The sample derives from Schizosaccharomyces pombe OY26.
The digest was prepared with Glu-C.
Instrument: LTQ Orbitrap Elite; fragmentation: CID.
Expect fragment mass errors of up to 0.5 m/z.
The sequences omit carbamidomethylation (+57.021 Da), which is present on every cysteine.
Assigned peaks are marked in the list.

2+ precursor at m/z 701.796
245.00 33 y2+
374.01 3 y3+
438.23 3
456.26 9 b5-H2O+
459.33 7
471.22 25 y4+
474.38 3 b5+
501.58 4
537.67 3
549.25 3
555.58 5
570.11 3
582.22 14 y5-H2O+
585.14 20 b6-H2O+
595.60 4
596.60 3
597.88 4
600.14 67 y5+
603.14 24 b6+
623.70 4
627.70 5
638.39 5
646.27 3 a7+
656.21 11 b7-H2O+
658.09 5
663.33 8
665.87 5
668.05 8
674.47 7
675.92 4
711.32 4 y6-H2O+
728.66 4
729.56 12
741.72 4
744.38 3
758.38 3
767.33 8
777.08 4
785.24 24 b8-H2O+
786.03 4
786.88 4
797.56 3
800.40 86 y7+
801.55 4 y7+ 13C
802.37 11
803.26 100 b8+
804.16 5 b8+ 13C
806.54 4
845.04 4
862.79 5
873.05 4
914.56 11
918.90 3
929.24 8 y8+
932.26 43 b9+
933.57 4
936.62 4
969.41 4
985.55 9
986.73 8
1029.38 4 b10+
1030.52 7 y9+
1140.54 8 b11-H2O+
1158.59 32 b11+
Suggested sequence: AETATEAEEPEPE
Assignment confidence: 99%
Chemical formula: C57H87N13O28 | Monoisotopic mass: 1401.5783 Da | Explained intensity: 72% | Backbone bonds with an ion: 7 of 12 | Taxon: Schizosaccharomyces pombe | Precursor neutral mass: 1401.577 Da | Residues whose order the peaks leave open: A1-A4, A7-E8, P12-E13